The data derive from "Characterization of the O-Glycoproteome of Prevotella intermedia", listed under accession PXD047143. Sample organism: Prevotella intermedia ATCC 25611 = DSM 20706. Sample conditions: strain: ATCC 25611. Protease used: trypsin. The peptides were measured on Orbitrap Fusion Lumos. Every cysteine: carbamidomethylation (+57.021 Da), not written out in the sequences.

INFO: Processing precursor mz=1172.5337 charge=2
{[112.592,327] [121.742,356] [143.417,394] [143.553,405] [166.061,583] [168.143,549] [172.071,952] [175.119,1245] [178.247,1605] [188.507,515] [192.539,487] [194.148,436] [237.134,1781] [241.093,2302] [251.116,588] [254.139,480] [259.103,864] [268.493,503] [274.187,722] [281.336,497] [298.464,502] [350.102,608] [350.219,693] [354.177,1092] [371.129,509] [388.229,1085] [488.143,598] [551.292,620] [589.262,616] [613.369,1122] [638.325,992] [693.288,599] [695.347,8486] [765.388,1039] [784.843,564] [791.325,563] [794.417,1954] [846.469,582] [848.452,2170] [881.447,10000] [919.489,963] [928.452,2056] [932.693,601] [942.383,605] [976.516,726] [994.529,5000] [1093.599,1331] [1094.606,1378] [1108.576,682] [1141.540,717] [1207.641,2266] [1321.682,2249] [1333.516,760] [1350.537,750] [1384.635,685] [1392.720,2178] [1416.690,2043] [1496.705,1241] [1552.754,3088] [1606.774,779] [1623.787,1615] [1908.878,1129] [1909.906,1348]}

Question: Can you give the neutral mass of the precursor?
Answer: With 1.00728 as the proton mass, (m/z − 1.00728) × 2 = 2343.053 Da.

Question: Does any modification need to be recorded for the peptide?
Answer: Yes. Reportable: oxidation on M7.

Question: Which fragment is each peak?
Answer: 175.12 y1 +R; 274.19 y2 +V; 388.23 y3 +N; 551.29 y4 +Y; 638.33 y5 +S; 695.35 y6 +G; 794.42 y7 +V; 881.45 y8 +S; 994.53 y9 +I; 1093.60 y10 +V; 1207.64 y11 +N; 1321.68 y12 +N; 1392.72 y13 +A; 1552.75 y14 +C; 1623.79 y15 +A; 172.07 b2 +NG; 259.10 b3 +S; 1350.54 b13; 976.52 y9-H2O; 1606.77 y15-NH3; 1908.88 y18-CH4SO; 241.09 b3-H2O; 354.18 b4-H2O; 1333.52 b13-NH3; 350.10 int(SDM(ox)); 1094.61 y10 isotope

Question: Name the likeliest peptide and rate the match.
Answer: NGSISDM(ox)ACANNVISVGSYNVR
Estimated confidence: 0.99

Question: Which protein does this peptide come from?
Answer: Peptidase (CTM53_04580, A0AAJ3RTP4), residues 525 to 546 (not unique: other genes encoding it, 13).

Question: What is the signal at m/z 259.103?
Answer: The peak at m/z 259.103 is the ion b3, which here means the first 3 residues (NGS), charge 1+.